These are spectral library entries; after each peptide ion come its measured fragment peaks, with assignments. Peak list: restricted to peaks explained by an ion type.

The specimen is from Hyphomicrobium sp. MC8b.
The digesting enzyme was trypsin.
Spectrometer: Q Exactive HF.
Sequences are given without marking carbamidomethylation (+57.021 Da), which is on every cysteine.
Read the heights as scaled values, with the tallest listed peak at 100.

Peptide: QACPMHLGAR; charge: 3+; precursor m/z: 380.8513
84.045, 26.8 [immonium Q-NH3]
86.097, 53.3 [immonium L/I]
101.071, 16.8 [a1]
104.053, 4.7 [immonium M]
110.071, 100.0 [immonium H]
112.087, 23.1 [immonium R-NH3]
129.065, 4.4 [int(GA)]
133.043, 66.1 [immonium C(cam)]
158.093, 18.6 [y1-NH3]
175.119, 64.1 [y1]
182.092, 6.5 [b2-H2O]
183.077, 15.9 [b2-NH3]
223.155, 7.5 [int(HL-CO)]
251.150, 7.5 [int(HL)]
269.107, 4.2 [int(MH)]
277.164, 23.5 [y5^2+]
286.151, 3.8 [y3-NH3]
303.178, 38.5 [y3]
342.124, 20.9 [b3-H2O]
391.211, 5.5 [y7^2+]
416.261, 43.1 [y4]
553.321, 39.0 [y5]
570.219, 7.2 [b5-H2O]
684.358, 16.3 [y6]
Chance of being right: 99%

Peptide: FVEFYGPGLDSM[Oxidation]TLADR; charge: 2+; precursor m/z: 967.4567
136.076, 43.3 [immonium Y]
175.119, 31.4 [y1]
212.103, 6.8 [int(GPG)]
219.149, 74.7 [a2]
247.144, 61.6 [b2]
361.183, 8.2 [y3]
376.186, 63.6 [b3]
575.318, 8.4 [y5]
596.286, 8.1 [y11^2+]
745.388, 32.0 [y7-CH4SO]
809.381, 22.5 [y7]
860.406, 20.2 [y8-CH4SO]
924.409, 21.0 [y8]
1094.517, 8.0 [y10]
1127.572, 64.2 [y11-CH4SO]
1184.592, 100.0 [y12-CH4SO]
1191.567, 38.5 [y11]
1248.586, 40.7 [y12]
1347.652, 41.7 [y13-CH4SO]
1411.646, 23.8 [y13]
1494.724, 8.0 [y14-CH4SO]
Chance of being right: 99%

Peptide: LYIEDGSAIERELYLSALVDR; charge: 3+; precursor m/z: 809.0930
175.119, 49.0 [y1]
215.138, 7.3 [int(IE-CO)]
243.134, 8.0 [int(IE)]
249.160, 100.0 [a2]
273.120, 5.7 [y2-NH3]
277.155, 53.1 [b2]
372.188, 4.5 [y3-NH3]
390.239, 3.9 [b3]
502.297, 4.1 [y4]
573.336, 6.0 [y5]
660.370, 16.8 [y6]
667.873, 9.0 [y11^2+]
732.394, 4.1 [y12^2+]
773.455, 11.2 [y7]
788.935, 4.9 [y13^2+]
789.439, 5.3 [y13^2+ M+1]
824.463, 8.1 [y14^2+]
867.972, 3.9 [y15^2+]
868.473, 5.7 [y15^2+ M+1]
887.472, 4.7 [y16-H2O^2+]
896.485, 66.8 [y16^2+]
936.522, 11.5 [y8]
945.482, 3.5 [y17-NH3^2+]
953.998, 32.2 [y17^2+]
1009.516, 15.5 [y18-H2O^2+]
1018.520, 51.4 [y18^2+]
1049.614, 7.9 [y9]
1059.577, 4.0 [b19-H2O^2+]
1066.058, 3.2 [y19-H2O^2+]
1075.062, 51.6 [y19^2+]
1156.597, 6.4 [y20^2+]
1178.639, 11.3 [y10]
1317.699, 2.2 [y11-NH3]
1376.674, 7.1 [b12]
1446.773, 7.2 [y12-NH3]
Chance of being right: 99%